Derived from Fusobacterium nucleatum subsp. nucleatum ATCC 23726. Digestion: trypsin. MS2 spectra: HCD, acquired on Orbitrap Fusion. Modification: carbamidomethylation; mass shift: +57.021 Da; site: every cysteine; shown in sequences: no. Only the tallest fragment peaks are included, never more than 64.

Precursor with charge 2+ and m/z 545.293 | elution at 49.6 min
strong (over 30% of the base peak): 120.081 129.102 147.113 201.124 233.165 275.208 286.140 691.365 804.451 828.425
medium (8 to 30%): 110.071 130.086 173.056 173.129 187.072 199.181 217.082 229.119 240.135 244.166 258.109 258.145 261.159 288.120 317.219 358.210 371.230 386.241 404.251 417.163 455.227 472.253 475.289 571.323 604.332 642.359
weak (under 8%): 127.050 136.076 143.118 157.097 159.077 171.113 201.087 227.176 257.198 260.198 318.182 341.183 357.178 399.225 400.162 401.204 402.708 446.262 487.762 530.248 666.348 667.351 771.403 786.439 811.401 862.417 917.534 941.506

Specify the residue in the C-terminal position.
Residue: lysine (K).

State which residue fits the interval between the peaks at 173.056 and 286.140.
The interval measures 113.084 and matches leucine or isoleucine (L/I), residue mass 113.084.

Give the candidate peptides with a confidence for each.
* GDILSEAEKK (99%)

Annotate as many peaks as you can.
y1 at 147.11; y2 at 275.21; y3 at 404.25; y4 at 475.29; y5 at 604.33; y6 at 691.37; y7 at 804.45; y8 at 917.53; b2 at 173.06; b3 at 286.14; b4 at 399.23; y1-H2O at 129.10; y1-NH3 at 130.09; y2-H2O at 257.20; y3-H2O at 386.24; y7-H2O at 786.44; a3 at 258.15; a4 at 371.23; internal-SEA at 288.12; internal-LSEA at 401.20; internal-SEAE at 417.16
Looks chimeric with: FIGEAVNNPK/2 at m/z 544.79, with y2 at 244.17; b2 at 261.16; b3 at 318.18; y3 at 358.21; y4 at 472.25; y5 at 571.32; y6 at 642.36; y7 at 771.40; y8 at 828.43; y9 at 941.51